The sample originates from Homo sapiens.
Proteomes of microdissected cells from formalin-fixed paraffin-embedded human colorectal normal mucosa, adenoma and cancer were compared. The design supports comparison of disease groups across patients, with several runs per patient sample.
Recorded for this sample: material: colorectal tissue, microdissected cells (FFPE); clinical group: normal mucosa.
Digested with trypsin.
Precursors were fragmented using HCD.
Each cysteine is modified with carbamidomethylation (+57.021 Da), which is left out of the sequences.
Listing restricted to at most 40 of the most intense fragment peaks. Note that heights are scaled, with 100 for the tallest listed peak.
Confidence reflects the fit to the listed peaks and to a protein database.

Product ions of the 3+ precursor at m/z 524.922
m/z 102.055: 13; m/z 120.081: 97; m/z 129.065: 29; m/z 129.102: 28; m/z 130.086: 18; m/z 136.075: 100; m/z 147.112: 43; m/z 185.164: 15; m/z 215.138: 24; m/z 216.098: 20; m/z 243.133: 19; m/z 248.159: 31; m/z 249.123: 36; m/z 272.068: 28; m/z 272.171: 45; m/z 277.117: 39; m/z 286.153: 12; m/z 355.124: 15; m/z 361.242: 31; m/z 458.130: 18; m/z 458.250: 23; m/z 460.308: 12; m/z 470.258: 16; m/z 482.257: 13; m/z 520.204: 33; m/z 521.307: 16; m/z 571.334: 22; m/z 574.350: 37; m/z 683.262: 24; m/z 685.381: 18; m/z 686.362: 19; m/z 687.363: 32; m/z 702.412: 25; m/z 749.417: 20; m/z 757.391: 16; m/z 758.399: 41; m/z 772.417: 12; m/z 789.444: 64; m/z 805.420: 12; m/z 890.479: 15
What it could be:
1. FEENYTSQNVLTK | 0.99
PTMs: none
Elemental formula: C69H105N17O25
Calculated mass: 1571.7468 Da
Matched intensity: 64%
Organism: Homo sapiens
Observed mass: 1571.744 Da
Residues the ladder does not order: F1-E2, E3-N4
Ions assigned:
m/z 102.055: 13 immonium E; m/z 120.081: 97 immonium F; m/z 129.065: 29 ?; m/z 129.102: 28 y1-H2O+; m/z 130.086: 18 y1-NH3+; m/z 136.075: 100 immonium Y; m/z 147.112: 43 y1+; m/z 185.164: 15 ?; m/z 215.138: 24 int LT; m/z 216.098: 20 int SQ; m/z 243.133: 19 ?; m/z 248.159: 31 y2+; m/z 249.123: 36 a2+; m/z 272.068: 28 ?; m/z 272.171: 45 ?; m/z 277.117: 39 b2+; m/z 286.153: 12 ?; m/z 355.124: 15 ?; m/z 361.242: 31 y3+; m/z 458.130: 18 ?; m/z 458.250: 23 ?; m/z 460.308: 12 y4+; m/z 470.258: 16 ?; m/z 482.257: 13 ?; m/z 520.204: 33 b4+; m/z 521.307: 16 ?; m/z 571.334: 22 ?; m/z 574.350: 37 y5+; m/z 683.262: 24 b5+; m/z 685.381: 18 y6-NH3+; m/z 686.362: 19 ?; m/z 687.363: 32 ?; m/z 702.412: 25 y6+; m/z 749.417: 20 ?; m/z 757.391: 16 ?; m/z 758.399: 41 ?; m/z 772.417: 12 y7-NH3+; m/z 789.444: 64 y7+; m/z 805.420: 12 ?; m/z 890.479: 15 y8+